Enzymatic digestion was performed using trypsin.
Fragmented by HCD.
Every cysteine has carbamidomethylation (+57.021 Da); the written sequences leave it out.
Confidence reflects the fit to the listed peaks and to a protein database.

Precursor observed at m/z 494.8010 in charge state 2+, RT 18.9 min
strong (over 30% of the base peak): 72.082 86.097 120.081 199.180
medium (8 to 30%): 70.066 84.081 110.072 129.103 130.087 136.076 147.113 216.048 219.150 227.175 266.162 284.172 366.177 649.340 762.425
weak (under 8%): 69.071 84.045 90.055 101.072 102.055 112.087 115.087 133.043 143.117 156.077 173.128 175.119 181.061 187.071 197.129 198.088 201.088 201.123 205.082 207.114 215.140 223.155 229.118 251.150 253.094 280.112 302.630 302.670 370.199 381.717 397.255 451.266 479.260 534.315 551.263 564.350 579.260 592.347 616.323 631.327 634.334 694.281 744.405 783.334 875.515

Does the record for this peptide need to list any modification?
No.

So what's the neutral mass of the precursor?
987.587 Da [(m/z − 1.00728) × 2].

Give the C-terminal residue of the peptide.
That is lysine (K).

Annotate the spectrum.
147.11 → y1
284.17 → y2
397.26 → y3
534.32 → y4
649.34 → y5
762.43 → y6
381.72 → y6^2+
875.52 → y7
227.18 → b2
592.35 → b5
129.10 → y1-H2O
130.09 → y1-NH3
266.16 → y2-H2O
631.33 → y5-H2O
199.18 → a2
564.35 → a5
201.12 → ID-CO internal
223.16 → HI-CO internal
229.12 → ID internal
251.15 → HI internal
253.09 → DH internal
366.18 → IDH internal
479.26 → LIDH internal
84.08 → imm(K-NH3)
86.10 → imm(L/I)
110.07 → imm(H)

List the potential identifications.
ILIDHIHK
ID confidence: 99%

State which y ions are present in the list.
y1, y2, y3, y4, y5, y6 and y7.